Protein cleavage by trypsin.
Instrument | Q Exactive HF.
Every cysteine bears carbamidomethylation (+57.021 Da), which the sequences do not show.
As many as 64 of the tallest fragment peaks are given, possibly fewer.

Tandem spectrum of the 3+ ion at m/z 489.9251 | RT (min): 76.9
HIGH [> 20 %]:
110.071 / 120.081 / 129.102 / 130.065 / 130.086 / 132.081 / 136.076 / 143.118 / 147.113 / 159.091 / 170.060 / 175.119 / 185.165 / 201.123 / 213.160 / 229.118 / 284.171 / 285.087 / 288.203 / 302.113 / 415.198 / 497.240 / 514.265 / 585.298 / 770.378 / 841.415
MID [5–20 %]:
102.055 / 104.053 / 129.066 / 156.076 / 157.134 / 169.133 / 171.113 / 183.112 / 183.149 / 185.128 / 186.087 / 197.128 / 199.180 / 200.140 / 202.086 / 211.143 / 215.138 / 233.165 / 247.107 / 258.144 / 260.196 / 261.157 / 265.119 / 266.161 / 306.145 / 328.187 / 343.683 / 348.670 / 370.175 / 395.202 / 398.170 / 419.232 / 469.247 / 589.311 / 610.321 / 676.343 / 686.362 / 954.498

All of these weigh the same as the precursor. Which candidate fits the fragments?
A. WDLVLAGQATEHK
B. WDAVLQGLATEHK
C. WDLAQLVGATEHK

A, peptide WDLVLAGQATEHK.

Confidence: 99%
Fragment ions:
102.055 imm E
110.071 imm H
129.102 y1-H2O
130.086 y1-NH3
147.113 y1
159.091 imm W
266.161 y2-H2O
284.171 y2
302.113 b2
328.187 internal-DLV
348.670 y6-NH3 2+
395.202 y3-H2O
415.198 b3
497.240 y4-NH3
514.265 b4
585.298 y5
770.378 y7
841.415 y8
954.498 b9